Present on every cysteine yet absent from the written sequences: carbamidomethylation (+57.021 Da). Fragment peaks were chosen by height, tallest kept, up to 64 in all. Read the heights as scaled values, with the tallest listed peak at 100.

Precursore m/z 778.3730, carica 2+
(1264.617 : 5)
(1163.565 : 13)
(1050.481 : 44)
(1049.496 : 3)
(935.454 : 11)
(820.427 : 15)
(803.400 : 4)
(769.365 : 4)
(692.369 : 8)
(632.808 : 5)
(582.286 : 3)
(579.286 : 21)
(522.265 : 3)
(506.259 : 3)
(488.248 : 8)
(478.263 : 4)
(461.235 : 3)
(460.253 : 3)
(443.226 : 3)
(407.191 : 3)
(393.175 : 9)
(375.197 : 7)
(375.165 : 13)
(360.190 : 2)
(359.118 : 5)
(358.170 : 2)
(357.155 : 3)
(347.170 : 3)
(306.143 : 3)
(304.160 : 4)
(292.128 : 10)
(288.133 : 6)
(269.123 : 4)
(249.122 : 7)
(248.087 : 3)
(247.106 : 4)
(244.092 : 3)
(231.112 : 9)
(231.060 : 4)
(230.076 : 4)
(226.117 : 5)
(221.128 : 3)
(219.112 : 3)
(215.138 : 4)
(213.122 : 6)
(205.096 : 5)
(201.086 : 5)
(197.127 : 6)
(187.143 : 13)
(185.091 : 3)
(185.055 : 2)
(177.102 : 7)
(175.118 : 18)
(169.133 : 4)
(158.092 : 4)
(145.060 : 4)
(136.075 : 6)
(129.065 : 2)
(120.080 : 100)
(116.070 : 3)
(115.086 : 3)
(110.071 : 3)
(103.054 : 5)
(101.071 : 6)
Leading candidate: SGFTLN(+0.98)DQIGFAER (confident)
Mods: deamidation on N6; Calculated monoisotopic mass: 1554.7314 Da; Precursor error: +0.0 ppm; Bond coverage: 12 of 13; Source protein: BMA-ENPL-1, isoform b (bma-enpl-1, A0A1P6C609); Protein positions: 728-741; Taxon: Brugia malayi; Order taken from the database: S1-G2
Assignments: imm. Q (101.071), imm. F (120.080), b2 (145.060), y1-NH3 (158.092), y1 (175.118), GF-CO internal (177.102), TL-CO internal (187.143), TL-H2O internal (197.127), AE internal (201.086), GF internal (205.096), TL internal (215.138), FA internal (219.112), FT-CO internal (221.128), N(+0.98)D internal (231.060), FT-H2O internal (231.112), DQ internal (244.092), FT internal (249.122), GFT-H2O internal (288.133), b3 (292.128), y2 (304.160), GFT internal (306.143), y3-NH3 (358.170), N(+0.98)DQ internal (359.118), b4-H2O (375.165), y3 (375.197), b4 (393.175), a5 (478.263), b5-H2O (488.248), b5 (506.259), y4 (522.265), y5 (579.286), y10++ (582.286), y11++ (632.808), y6 (692.369), precursor-H2O++ (769.365), y7-NH3 (803.400), y7 (820.427), y8 (935.454), y9 (1050.481), y10 (1163.565), y11 (1264.617)

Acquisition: In terms of species, the sample is from Brugia malayi. The sample: material: microfilariae; time: microfilariae; treatment: PNGase F deglycosylation in 18O water; extract: total tryptic peptides (no enrichment). Digestion enzyme: trypsin. Which instrument and fragmentation? Q Exactive and HCD.